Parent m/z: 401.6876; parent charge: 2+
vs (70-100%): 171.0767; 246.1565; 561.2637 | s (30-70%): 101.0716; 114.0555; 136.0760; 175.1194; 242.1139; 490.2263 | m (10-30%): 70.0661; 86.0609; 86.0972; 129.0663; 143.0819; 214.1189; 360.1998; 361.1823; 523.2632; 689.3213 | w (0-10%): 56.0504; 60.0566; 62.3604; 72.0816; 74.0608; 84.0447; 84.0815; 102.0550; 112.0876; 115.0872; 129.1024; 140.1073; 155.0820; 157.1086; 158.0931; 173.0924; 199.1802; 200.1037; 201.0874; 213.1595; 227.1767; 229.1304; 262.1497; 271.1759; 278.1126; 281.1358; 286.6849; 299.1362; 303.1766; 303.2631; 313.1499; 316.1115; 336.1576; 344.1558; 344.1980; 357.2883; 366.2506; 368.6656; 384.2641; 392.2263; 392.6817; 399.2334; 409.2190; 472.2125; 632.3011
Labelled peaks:
m/z 84.04: imm. E-H2O
m/z 86.06: a1
m/z 101.07: internal-GA-CO
m/z 102.06: imm. E
m/z 112.09: imm. R-NH3
m/z 114.06: b1
m/z 129.07: internal-GA
m/z 143.08: a2
m/z 157.11: y1-H2O
m/z 158.09: y1-NH3
m/z 171.08: b2
m/z 173.09: internal-AE-CO
m/z 175.12: y1
m/z 200.10: internal-GAA
m/z 201.09: internal-AE
m/z 214.12: a3
m/z 229.13: y2-NH3
m/z 242.11: b3
m/z 246.16: y2
m/z 281.14: y5²⁺
m/z 313.15: b4
m/z 336.16: y7-H2O²⁺
m/z 344.16: y3-NH3
m/z 361.18: y3
m/z 392.68: precursor-H2O²⁺
m/z 472.21: y4-H2O
m/z 490.23: y4
m/z 561.26: y5
m/z 632.30: y6
m/z 689.32: y7
Candidate peptides: {"(+42.01)-AGAAEDAR": "99%"}
Elemental formula: C31H51N11O14
Calculated mass: 801.3617 Da
Mass error: -1.3 ppm
Intensity explained: 75%
Protein's organism: Homo sapiens
Precursor neutral mass: 801.361 Da

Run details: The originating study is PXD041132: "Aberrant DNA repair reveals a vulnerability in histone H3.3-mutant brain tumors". The biological material was derived from Homo sapiens. The sample: strain: U2OS; material: cells (histone gel bands from total extract). The proteins underwent trypsin digestion. Instrument and fragmentation method: Q Exactive HF, HCD.